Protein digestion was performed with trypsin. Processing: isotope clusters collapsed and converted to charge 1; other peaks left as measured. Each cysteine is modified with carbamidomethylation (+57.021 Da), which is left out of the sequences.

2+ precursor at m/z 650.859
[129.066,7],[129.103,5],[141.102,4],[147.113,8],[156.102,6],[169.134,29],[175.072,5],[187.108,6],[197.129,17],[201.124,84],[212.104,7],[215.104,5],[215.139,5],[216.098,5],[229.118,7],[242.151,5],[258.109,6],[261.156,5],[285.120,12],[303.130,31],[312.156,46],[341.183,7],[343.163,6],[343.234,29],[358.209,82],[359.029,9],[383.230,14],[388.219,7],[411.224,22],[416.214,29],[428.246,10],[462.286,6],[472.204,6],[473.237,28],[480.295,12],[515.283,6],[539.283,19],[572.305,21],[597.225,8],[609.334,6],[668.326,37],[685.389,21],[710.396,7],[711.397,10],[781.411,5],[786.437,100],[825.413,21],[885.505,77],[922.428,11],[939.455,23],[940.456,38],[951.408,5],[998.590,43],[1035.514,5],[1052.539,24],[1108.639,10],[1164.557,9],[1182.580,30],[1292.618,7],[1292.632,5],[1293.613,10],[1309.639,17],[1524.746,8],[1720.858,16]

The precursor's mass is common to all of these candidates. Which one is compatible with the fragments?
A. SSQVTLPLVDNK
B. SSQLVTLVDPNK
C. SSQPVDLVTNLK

SSQLVTLVDPNK, listed as B. How many b and y ions does each candidate match? 6 for A, 13 for B and 4 for C.

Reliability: 0.99
Interpreted peaks: 129.103 is y1-H2O | 147.113 is y1 | 175.072 is b2 | 187.108 is int. VD-CO | 197.129 is int. TL-H2O | 201.124 is int. VT | 212.104 is int. PN | 215.104 is int. VD | 215.139 is int. TL | 216.098 is int. SQ | 242.151 is int. QL | 261.156 is y2 | 285.120 is b3-H2O | 303.130 is b3 | 312.156 is int. VDP | 341.183 is y3-NH3 | 358.209 is y3 | 388.219 is a4 | 416.214 is b4 | 473.237 is y4 | 515.283 is b5 | 572.305 is y5 | 685.389 is y6 | 786.437 is y7 | 885.505 is y8 | 998.590 is y9 | 1108.639 is y10-H2O